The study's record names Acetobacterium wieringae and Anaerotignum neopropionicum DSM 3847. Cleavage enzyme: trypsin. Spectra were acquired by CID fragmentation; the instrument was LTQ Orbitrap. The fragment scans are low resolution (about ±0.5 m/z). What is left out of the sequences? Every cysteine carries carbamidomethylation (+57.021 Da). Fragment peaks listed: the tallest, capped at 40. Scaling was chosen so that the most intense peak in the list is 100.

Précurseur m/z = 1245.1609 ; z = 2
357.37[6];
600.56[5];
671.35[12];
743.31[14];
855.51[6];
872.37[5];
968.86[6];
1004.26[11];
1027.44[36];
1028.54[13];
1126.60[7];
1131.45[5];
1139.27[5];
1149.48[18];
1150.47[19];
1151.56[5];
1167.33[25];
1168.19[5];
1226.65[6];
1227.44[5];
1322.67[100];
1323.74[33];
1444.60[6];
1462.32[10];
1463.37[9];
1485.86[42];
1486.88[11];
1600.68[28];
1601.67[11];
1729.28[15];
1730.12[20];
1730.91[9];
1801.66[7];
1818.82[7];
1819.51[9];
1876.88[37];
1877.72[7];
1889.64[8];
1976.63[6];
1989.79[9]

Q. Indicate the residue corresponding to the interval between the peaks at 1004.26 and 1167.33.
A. The interval measures 163.07 and matches tyrosine (Y), residue mass 163.06.

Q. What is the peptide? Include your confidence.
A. AGNSVALFEDYPVVGDAIASGVPLK
Match probability: 0.90

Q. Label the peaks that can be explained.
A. 357.37: y3+, 671.35: y7+, 743.31: b8-NH3+ or y15++, 855.51: y9+, 872.37: b9-NH3+, 1004.26: b10+, 1027.44: y11+, 1028.54: y11+ iso1, 1126.60: y12+, 1139.27: a11+, 1149.48: b11-H2O+, 1150.47: b11-NH3+, 1151.56: b11-NH3+ iso1, 1167.33: b11+, 1168.19: b11+ iso1, 1322.67: y14+, 1323.74: y14+ iso1, 1444.60: b14-H2O+, 1462.32: b14+, 1463.37: b14+ iso1, 1485.86: y15+, 1486.88: y15+ iso1, 1600.68: y16+, 1601.67: y16+ iso1, 1801.66: b18-NH3+, 1818.82: b18+, 1876.88: y18+, 1877.72: y18+ iso1, 1889.64: b19+, 1976.63: b20+, 1989.79: y19+

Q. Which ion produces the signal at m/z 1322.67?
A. m/z 1322.67 is due to y14+, that is, the last 14 residues (PVVGDAIASGVPLK), charge 1+.